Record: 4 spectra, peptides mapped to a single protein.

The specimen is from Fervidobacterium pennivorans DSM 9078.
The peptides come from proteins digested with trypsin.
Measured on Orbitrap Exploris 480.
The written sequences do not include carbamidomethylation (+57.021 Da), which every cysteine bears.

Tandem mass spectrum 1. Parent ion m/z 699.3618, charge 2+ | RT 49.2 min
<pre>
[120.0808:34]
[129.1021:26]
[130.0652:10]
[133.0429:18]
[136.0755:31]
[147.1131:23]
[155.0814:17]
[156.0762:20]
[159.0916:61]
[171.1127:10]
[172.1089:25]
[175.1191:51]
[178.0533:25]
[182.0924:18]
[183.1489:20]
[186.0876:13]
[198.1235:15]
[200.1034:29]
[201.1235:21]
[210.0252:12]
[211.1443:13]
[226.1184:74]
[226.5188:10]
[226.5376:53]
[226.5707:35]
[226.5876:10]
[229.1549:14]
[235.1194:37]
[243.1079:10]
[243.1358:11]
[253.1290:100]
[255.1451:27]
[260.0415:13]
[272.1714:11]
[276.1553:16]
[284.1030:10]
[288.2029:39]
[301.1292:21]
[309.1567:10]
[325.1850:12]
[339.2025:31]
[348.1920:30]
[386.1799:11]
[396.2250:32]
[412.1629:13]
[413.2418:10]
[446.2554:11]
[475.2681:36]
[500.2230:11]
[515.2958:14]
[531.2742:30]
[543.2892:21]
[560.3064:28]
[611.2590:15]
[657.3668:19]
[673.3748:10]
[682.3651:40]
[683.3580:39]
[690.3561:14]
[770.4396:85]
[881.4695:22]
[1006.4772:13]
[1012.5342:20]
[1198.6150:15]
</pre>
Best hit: QAWNQPINAVEK (confident)
Fragment assignments:
770.4396	y7
159.0916	W immonium
396.2250	internal PINA
339.2025	internal QPI
200.1034	b2
560.3064	y5
129.1021	y1-H2O
172.1089	a2
147.1131	y1
881.4695	y8-NH3
1012.5342	y9
182.0924	b2-H2O
276.1553	y2
611.2590	b5-NH3
1198.6150	y10
690.3561	parent-H2O^2+
1006.4772	b9-NH3
325.1850	internal PIN
386.1799	b3
500.2230	b4
446.2554	y4
673.3748	y6

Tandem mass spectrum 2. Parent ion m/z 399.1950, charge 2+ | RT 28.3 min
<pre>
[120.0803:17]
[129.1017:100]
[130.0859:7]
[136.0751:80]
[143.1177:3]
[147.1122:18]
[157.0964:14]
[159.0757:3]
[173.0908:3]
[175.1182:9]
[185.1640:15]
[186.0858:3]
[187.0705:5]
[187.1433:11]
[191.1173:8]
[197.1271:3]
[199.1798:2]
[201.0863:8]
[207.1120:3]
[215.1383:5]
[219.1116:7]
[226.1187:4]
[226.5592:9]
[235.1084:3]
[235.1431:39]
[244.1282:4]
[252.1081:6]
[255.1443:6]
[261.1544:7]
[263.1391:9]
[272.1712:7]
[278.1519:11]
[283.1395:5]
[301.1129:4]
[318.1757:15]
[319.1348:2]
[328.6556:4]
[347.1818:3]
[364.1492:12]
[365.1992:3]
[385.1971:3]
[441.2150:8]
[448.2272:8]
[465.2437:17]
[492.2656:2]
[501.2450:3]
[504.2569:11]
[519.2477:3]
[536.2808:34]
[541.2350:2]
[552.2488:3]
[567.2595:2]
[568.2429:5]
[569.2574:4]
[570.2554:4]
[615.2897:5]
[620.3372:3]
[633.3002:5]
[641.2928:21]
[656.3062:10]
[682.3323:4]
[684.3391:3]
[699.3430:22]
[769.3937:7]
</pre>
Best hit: GVAEYMK (confident)
Fragment assignments:
129.1017	a2
136.0751	Y immonium
641.2928	y5
147.1122	y1
157.0964	b2
364.1492	internal AEY
278.1519	y2
441.2150	y3
130.0859	y1-NH3
570.2554	y4
552.2488	y4-H2O
Likely interfering peptide: VYAFGNK [z=2] - y2 261.1544, b2 263.1391, y3 318.1757, y4 465.2437, y5 536.2808, y6 699.3430

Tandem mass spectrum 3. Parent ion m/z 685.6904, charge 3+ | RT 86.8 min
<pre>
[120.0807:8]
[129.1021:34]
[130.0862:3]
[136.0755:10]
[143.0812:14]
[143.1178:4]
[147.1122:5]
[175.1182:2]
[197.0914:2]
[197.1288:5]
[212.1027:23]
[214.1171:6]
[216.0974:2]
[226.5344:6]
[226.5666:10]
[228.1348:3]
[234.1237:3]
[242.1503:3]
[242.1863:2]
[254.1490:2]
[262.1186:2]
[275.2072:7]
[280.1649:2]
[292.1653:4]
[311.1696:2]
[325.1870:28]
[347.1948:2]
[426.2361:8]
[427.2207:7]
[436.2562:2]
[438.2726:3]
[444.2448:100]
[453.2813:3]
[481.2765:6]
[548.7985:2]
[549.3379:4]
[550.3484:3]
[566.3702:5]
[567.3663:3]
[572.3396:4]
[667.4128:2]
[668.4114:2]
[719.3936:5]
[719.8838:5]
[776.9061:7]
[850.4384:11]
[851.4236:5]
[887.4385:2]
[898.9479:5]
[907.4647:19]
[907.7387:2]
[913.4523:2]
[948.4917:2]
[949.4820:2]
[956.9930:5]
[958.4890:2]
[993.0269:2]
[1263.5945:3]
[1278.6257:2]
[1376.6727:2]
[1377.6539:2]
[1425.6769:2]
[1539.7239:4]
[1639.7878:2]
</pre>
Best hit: AAVNFDLLDRMEELYKK (confident)
Fragment assignments:
129.1021	y1-H2O
907.4647	y14^2+
143.0812	b2
850.4384	y13^2+
136.0755	Y immonium
120.0807	F immonium
275.2072	y2
776.9061	y12^2+
719.3936	y11^2+
147.1122	y1
956.9930	y15^2+
898.9479	y14-NH3^2+
438.2726	y3
242.1503	b3
130.0862	y1-NH3
548.7985	y8^2+
948.4917	y15-NH3^2+

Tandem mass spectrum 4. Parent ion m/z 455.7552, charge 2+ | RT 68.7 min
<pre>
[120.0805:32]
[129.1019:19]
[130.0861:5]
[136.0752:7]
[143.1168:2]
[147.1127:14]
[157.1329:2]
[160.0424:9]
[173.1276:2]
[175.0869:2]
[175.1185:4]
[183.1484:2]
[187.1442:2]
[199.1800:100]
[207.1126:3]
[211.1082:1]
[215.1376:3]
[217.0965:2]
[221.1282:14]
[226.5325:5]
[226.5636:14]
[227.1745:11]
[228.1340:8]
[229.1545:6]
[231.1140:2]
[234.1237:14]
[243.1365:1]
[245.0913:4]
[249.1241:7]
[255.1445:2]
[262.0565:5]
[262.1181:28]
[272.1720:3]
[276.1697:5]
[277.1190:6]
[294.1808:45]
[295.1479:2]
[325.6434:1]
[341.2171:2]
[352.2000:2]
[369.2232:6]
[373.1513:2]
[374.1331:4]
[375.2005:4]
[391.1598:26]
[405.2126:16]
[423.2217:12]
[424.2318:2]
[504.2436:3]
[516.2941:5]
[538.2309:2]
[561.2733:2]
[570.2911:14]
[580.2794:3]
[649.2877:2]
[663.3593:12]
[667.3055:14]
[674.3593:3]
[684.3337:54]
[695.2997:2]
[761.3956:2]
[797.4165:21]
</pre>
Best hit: LINFEFK (confident)
Fragment assignments:
199.1800	a2
684.3337	y5
294.1808	y2
120.0805	F immonium
262.1181	internal NF
391.1598	internal NFE
797.4165	y6
129.1019	y1-H2O
405.2126	y3-H2O
667.3055	y5-NH3
234.1237	internal NF-CO
570.2911	y4
147.1127	y1
423.2217	y3
227.1745	b2
228.1340	internal IN
249.1241	internal FE-CO
277.1190	internal FE
276.1697	y2-H2O
130.0861	y1-NH3
375.2005	internal INF
504.2436	internal INFE
373.1513	internal NFE-H2O
538.2309	internal NFEF
341.2171	b3

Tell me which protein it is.
Phosphomannomutase (Ferpe_0261, H9UA64).

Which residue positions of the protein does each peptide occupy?
GVAEYMK (29-35), QAWNQPINAVEK (133-144), AAVNFDLLDRMEELYKK (359-375), LINFEFK (383-389).

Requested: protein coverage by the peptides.
They account for 43 of the protein's 483 residues (9%).